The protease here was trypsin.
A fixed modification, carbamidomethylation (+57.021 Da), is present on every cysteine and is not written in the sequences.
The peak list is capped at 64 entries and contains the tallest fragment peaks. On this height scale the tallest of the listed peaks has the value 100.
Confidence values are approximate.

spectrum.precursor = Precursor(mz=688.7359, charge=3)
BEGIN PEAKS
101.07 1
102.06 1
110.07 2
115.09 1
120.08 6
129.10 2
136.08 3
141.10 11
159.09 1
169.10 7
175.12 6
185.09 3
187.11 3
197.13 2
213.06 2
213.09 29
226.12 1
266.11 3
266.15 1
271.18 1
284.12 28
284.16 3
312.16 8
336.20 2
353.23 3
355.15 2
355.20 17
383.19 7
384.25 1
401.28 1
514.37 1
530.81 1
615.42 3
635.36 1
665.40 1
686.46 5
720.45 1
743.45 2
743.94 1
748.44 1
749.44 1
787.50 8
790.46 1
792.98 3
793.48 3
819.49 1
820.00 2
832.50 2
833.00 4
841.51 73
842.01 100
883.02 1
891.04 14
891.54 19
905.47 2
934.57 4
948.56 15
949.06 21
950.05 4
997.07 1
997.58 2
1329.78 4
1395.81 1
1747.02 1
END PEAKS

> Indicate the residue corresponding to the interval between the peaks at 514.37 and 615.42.
The gap is 101.05, which matches threonine (T), residue mass 101.05.

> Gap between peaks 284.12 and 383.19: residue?
The gap is 99.07, which matches valine (V), residue mass 99.07.

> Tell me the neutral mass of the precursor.
2063.186 Da, obtained as 3 × (m/z − 1.00728).

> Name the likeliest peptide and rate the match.
APDVPVRPGQLFTATLLLR [very high]

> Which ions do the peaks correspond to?
175.12 (y1), 401.28 (y3), 514.37 (y4), 615.42 (y5), 686.46 (y6), 787.50 (y7), 934.57 (y8), 1329.78 (y12), 665.40 (y12 2+), 743.45 (y13 2+), 792.98 (y14 2+), 841.51 (y15 2+), 891.04 (y16 2+), 948.56 (y17 2+), 169.10 (b2), 284.12 (b3), 383.19 (b4), 271.18 (y2-NH3), 832.50 (y15-H2O 2+), 833.00 (y15-NH3 2+), 266.11 (b3-H2O), 141.10 (a2), 355.20 (a4), 185.09 (int PD-CO), 197.13 (int VP), 213.09 (int PD), 312.16 (int PDV), 353.23 (int PVR), 635.36 (int PVRPGQ), 101.07 (immonium Q), 120.08 (immonium F), 793.48 (y14 2+ M+1), 842.01 (y15 2+ M+1), 891.54 (y16 2+ M+1), 949.06 (y17 2+ M+1)